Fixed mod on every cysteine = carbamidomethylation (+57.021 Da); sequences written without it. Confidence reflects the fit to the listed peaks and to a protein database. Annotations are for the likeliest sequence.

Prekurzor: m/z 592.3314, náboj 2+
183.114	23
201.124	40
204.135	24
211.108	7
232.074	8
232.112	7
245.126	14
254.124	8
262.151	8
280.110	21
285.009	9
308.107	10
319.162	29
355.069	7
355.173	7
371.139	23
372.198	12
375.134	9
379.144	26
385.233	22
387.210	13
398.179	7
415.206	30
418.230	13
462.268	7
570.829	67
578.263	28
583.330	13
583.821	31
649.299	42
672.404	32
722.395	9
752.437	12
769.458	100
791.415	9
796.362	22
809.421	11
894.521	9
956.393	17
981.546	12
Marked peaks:
262.151: y(2) +SR
462.268: y(4) +SL
672.404: y(6) +PL
769.458: y(7) +P
385.233: y(7)++
415.206: b(3) +[+43.0058]-TNR
722.395: b(6) +PPL
809.421: b(7) +S
245.126: y(2)-NH3
752.437: y(7)-NH3
398.179: b(3)-NH3
791.415: b(7)-H2O
387.210: a(3)
583.330: precursor-H2O++
583.821: precursor-NH3++
Top hit: [+43.0058]-TNRPPLSLSR
Est. probability: 90%
Not ruled out: none
Modified residues: carbamylation on the N-terminus; Species: Homo sapiens; Order taken from the database: T1-R3, P5-L6, S9-R10

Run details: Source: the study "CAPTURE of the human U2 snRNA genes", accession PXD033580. Sample species: Homo sapiens. CRISPR affinity purification in situ of regulatory elements (CAPTURE) was used to identify proteins associated with the tandemly repeated human U2 snRNA genes. HEK293 cells stably expressing biotinylated dCas9 and BirA were transfected with a guide RNA targeting the distal sequence element (DSE, guide 3) or the proximal sequence element (PSE, guide 6), or left without guide as a negative control. Crosslinked chromatin was pulled down with streptavidin and the proteins were identified by mass spectrometry. Sample details: strain: HEK293 stably expressing dCas9BAP and BirA; material: crosslinked chromatin; treatment: no guide (dCas9 alone); extract: streptavidin pull-down of biotinylated dCas9 (CAPTURE). Enzymatic digestion was performed using trypsin. Acquired on Q Exactive with HCD.